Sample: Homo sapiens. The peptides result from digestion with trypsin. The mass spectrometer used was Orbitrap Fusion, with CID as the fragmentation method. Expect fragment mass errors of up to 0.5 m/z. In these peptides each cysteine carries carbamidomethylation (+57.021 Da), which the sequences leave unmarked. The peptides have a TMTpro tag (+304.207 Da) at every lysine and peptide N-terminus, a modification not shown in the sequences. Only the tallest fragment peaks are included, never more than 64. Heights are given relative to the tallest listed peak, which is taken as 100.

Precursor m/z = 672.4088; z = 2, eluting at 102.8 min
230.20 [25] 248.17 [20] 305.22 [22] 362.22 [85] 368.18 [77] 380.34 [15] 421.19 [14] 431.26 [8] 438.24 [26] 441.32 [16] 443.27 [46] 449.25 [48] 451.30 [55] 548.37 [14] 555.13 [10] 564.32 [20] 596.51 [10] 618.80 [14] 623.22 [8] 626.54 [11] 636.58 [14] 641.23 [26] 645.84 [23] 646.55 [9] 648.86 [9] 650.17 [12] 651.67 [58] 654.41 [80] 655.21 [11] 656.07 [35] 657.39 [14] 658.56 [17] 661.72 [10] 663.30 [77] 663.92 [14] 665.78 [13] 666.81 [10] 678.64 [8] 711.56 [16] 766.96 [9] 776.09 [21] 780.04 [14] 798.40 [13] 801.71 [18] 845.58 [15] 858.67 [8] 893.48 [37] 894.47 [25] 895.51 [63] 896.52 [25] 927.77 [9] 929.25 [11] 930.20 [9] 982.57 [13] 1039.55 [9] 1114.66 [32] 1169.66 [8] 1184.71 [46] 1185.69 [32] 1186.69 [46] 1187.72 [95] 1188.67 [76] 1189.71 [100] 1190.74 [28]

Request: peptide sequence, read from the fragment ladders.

Precursor: m/z 672.4088; charge: 2+; neutral mass: 1342.803 Da.

With water plus a proton (19.018) as the starting point, the y ladder from the C-terminus reads:
y1 451.30: +432.28 = K(+304.21)
y2 564.32: +113.02 = L/I
y3 711.56: +147.24 = F
y4 798.40: +86.84 = S
y5 895.51: +97.11 = P
y6 982.57: +87.06 = S
Going from the last y ion to the whole peptide (MH+): 361.24 = G with the terminal +304.21

b-ion ladder, read starting at the N-terminus, from a single proton (1.007):
b1 362.22: +361.21 = G with the terminal +304.21
b2 449.25: +87.03 = S
b 893.48: +444.23 = a gap that this step does not resolve
MH+ minus water minus the last b ion: 432.32 = K(+304.21)

The matched peptide is GSPSFLK, calculated mass 1342.811 Da. Telling L from I takes more than these masses.

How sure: 0.99
Interpreted peaks: b1 (362.22), p-18(2+) (663.30), y5 (895.51), y1 (451.30), b2 (449.25), b6 (893.48), b6+i (894.47), y5+i (896.52), y2 (564.32), y3 (711.56), a2 (421.19), y6 (982.57), y4 (798.40), b2-18 (431.26)